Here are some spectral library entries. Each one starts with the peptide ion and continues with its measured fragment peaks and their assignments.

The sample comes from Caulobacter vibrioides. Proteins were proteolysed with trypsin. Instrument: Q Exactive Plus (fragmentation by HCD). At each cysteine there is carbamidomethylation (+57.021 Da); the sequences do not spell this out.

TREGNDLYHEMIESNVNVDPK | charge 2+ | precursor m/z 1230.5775
(186.1223 2) (internal NV-CO)
(214.1190 2) (internal NV)
(226.1540 12) (y2-H2O)
(244.1655 100) (y2)
(258.1548 2) (b2)
(329.1435 2) (internal NVD)
(359.1929 6) (y3)
(458.2628 2) (y4)
(572.3030 10) (y5)
(608.2733 2) (b10 2+)
(671.3719 2) (y6)
(673.2903 29) (b6)
(730.3400 2) (b12 2+)
(758.3263 2)
(786.3636 6) (b7)
(794.8556 6) (b13 2+)
(838.3715 2) (b14 2+)
(838.8764 2) (b14 2+ isotope)
(872.4417 6) (y8)
(886.3880 8) (b15-H2O 2+)
(895.3915 16) (b15 2+)
(921.4363 2) (a8)
(930.9250 3)
(944.9326 8) (b16 2+)
(949.4390 15) (b8)
(993.4344 3) (b17-NH3 2+)
(1001.4843 2) (y9)
(1001.9504 13) (b17 2+)
(1051.4750 9) (b18 2+)
(1086.4850 10) (b9)
(1099.9913 5) (b19-H2O 2+)
(1100.4852 20) (b19-NH3 2+)
(1108.9977 93) (b19 2+)
(1209.5573 2)
(1215.5443 10) (b10)
(1221.5718 5) (p-H2O 2+)
(1222.0695 12) (p-NH3 2+)
(1268.5604 7)
(1346.5725 10) (b11)
(1431.6532 6)
(1459.6815 11) (b12)
(1460.6592 8)
(1544.6960 3)
(1588.7067 11) (b13)
(1787.8774 5) (y15)
(1789.7800 3) (b15)
(1860.8618 5) (a16)
(1861.9080 2)
(1888.8375 3) (b16)
(2002.9088 3) (b17)
(2073.9705 5) (y18)
(2101.9553 5) (b18)
(2199.9634 5) (b19-NH3)
(2216.9927 37) (b19)
Posterior probability: 0.99

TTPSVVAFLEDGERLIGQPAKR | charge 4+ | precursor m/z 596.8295
(167.0819 36)
(175.1075 43) (a2)
(175.1202 18) (y1)
(185.0921 50) (b2-H2O)
(203.1032 38) (b2)
(228.2157 8)
(228.2368 14)
(236.1556 9) (y4 2+)
(266.1497 41) (internal PSV-H2O)
(284.1601 48) (internal PSV)
(355.2341 12)
(357.0691 36)
(383.2289 13) (internal PSVV)
(471.3051 46) (y4)
(601.3348 19) (internal PSVVAF)
(612.8645 79) (y11 2+)
(663.3234 11)
(670.3801 58) (y12 2+)
(734.8986 87) (y13 2+)
(791.4383 49) (y14 2+)
(864.9771 48) (b16 2+)
(865.4731 66) (b16 2+ isotope)
(900.4907 100) (y16 2+)
(950.0193 55) (y17 2+)
(1043.0751 18) (y19 2+)
Posterior probability: 0.99

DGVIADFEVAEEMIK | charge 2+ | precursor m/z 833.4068
(120.0808 4) (imm(F))
(129.1028 4) (y1-H2O)
(130.0860 5) (y1-NH3)
(147.1122 4) (y1)
(173.0556 13) (b2)
(185.1284 5) (internal IA)
(227.1026 4)
(244.1290 29) (a3)
(260.1966 3) (y2)
(272.1237 100) (b3)
(300.1546 7) (internal IAD)
(343.1615 4)
(385.2074 6) (b4)
(391.2339 4) (y3)
(392.1436 3) (internal DFE)
(428.2502 3)
(463.1752 4)
(479.0719 3)
(520.2804 5) (y4)
(649.3207 6) (y5)
(720.3660 21) (y6)
(763.3212 4)
(819.4225 10) (y7)
(948.4688 6) (y8)
(1095.5353 16) (y9)
(1210.5737 27) (y10)
(1211.5607 6)
(1276.9537 4)
(1281.6010 39) (y11)
(1394.6952 11) (y12)
Posterior probability: 0.99